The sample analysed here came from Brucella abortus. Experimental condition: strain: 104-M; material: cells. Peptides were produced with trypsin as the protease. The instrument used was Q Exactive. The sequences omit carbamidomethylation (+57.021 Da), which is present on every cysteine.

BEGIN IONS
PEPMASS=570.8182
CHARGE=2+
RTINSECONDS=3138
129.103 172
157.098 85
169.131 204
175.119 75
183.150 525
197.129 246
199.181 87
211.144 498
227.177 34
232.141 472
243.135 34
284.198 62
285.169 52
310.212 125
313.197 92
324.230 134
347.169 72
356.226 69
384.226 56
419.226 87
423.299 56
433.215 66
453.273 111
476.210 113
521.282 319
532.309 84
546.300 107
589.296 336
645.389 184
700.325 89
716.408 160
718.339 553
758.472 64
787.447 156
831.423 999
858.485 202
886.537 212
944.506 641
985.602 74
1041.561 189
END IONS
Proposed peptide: VPLLELEDGR
Estimated confidence: 0.99
Molecular formula: C50H85N13O17
Error: +2.8 ppm
Matched intensity: 72%
Backbone bonds with an ion: 9 of 9
Source protein: Glutathione S-transferase family protein (BruAb1_1487, Q57C19)
Taxon: Brucella abortus
Labelled peaks:
y1+	175.119
y2+	232.141
y3+	347.169
y4+	476.210
y5+	589.296
y6+	718.339
y7+	831.423
y8+	944.506
y9+	1041.561
y9++	521.282
b2+	197.129
b3+	310.212
b4+	423.299
y6-H2O+	700.325
int. PL-CO	183.150
int. LL-CO	199.181
int. PL	211.144
int. LL	227.177
int. LE	243.135
int. PLL	324.230
int. PLLE	453.273
Another precursor seems to contribute: GLIAAAVLSGNR (2+), giving b3+ 284.198, y4+ 433.215, y5+ 546.300, y7+ 716.408, y8+ 787.447, y9+ 858.485